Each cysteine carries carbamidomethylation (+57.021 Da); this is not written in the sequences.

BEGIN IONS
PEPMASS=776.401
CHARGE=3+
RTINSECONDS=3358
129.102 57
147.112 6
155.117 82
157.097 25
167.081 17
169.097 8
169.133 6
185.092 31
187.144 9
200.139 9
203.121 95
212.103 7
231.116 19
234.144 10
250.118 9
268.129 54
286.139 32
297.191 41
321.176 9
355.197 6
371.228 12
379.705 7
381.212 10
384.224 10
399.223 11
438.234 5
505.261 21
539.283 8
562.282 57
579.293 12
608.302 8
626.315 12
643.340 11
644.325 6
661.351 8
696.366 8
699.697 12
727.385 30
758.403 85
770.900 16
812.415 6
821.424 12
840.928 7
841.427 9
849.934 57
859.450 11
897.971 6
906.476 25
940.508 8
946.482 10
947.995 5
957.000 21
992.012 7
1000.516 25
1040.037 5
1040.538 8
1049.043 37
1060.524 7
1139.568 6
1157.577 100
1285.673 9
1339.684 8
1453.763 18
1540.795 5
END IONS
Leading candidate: VMPSTLGTSPAKPNSTPVGPSSSK 99%
PTMs: none
Elemental formula: C99H167N27O35S
Calculated mass: 2326.1839 Da
Bond coverage: 20 of 23
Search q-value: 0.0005
Protein match: Centrosomal protein of 85 kDa (CEP85, Q6P2H3)
Residues whose order the peaks leave open: V1-M2, P10-A11, P20-S21
Assigned peaks:
- y1-H2O, 129.102
- y1, 147.112
- internal VG, 157.097
- internal PS-H2O, 167.081
- internal PA, 169.097
- internal PS, 185.092
- internal AK, 200.139
- a2, 203.121
- internal PN, 212.103
- b2, 231.116
- y2, 234.144
- internal PST-H2O, 268.129
- internal PST, 286.139
- internal PAK, 297.191
- y3, 321.176
- internal TPVG, 355.197
- y8^2, 379.705
- internal SPAK, 384.224
- internal PSTL, 399.223
- internal PVGPS, 438.234
- y5, 505.261
- y6, 562.282
- y12^2, 579.293
- y13^2, 643.340
- y7-NH3, 644.325
- y7, 661.351
- y22^3, 699.697
- y15^2, 727.385
- y8, 758.403
- y16^2, 770.900
- y17-H2O^2, 812.415
- y17^2, 821.424
- y18-H2O^2, 840.928
- y18-H2O^2+i, 841.427
- y18^2, 849.934
- y9, 859.450
- y19-NH3^2, 897.971
- y19^2, 906.476
- y10, 946.482
- y20-H2O^2, 947.995
- y20^2, 957.000
- y21-NH3^2, 992.012
- y21^2, 1000.516
- y22-H2O^2, 1040.037
- y22-NH3^2, 1040.538
- y22^2, 1049.043
- y11, 1060.524
- y12-H2O, 1139.568
- y12, 1157.577
- y13, 1285.673
- y14-NH3, 1339.684
- y15, 1453.763
- y16, 1540.795

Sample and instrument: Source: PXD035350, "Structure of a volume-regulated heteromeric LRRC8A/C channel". Species listed for the study: Homo sapiens and Mus musculus. enzyme=trypsin. Instrument = Orbitrap Exploris 480.